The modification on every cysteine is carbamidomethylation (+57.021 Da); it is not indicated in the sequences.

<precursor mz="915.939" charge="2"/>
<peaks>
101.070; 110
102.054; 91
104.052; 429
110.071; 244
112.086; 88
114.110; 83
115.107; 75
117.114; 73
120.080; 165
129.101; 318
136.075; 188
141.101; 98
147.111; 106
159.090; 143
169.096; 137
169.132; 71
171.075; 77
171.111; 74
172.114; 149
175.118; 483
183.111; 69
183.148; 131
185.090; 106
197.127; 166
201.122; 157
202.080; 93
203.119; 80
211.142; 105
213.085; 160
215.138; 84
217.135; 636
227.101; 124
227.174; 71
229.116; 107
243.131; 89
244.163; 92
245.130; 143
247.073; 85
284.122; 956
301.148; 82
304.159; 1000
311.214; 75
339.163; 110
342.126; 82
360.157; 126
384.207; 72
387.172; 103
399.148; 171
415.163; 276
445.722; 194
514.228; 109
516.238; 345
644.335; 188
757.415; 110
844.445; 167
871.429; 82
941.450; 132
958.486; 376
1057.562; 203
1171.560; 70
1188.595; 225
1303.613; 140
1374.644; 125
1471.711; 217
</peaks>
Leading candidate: MLDPADMVNSIKPDER
Posterior probability: 99%
Other candidates: none close
PTMs: none
Formula: C76H127N21O27S2
Calculated monoisotopic mass: 1829.8652 Da
Backbone bonds with an ion: 13 of 15
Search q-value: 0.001
Precursor neutral mass: 1829.863 Da
Order not shown by the fragments: M1-L2, P13-D14
Matched peaks: 304.159 y2; 284.122 internal DPA; 217.135 a2; 175.118 y1; 104.052 imm M; 958.486 y8; 516.238 y4; 415.163 internal PADM; 1188.595 y10; 1471.711 y13; 1057.562 y9; 644.335 y5; 399.148 internal DPAD; 844.445 y7; 213.085 internal DP; 201.122 internal SI; 245.130 b2; 1303.613 y11; 169.096 internal PA; 360.157 b3; 1374.644 y12; 757.415 y6; 514.228 internal PADMV; 229.116 internal LD; 185.090 internal DP-CO; 141.101 internal PA-CO; 202.080 internal NS; 102.054 imm E; 112.086 imm R-NH3; 247.073 internal DM; 301.148 internal VNS; 342.126 internal PDE; 1171.560 y10-NH3; 183.111 internal SI-H2O

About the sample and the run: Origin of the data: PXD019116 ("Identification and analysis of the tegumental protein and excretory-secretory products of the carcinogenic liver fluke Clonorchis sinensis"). Organisms in this study: Rattus norvegicus and Clonorchis sinensis. Conditions of this sample: time: adult stage. The proteins underwent trypsin digestion. What were the spectra measured on? LTQ Orbitrap Elite.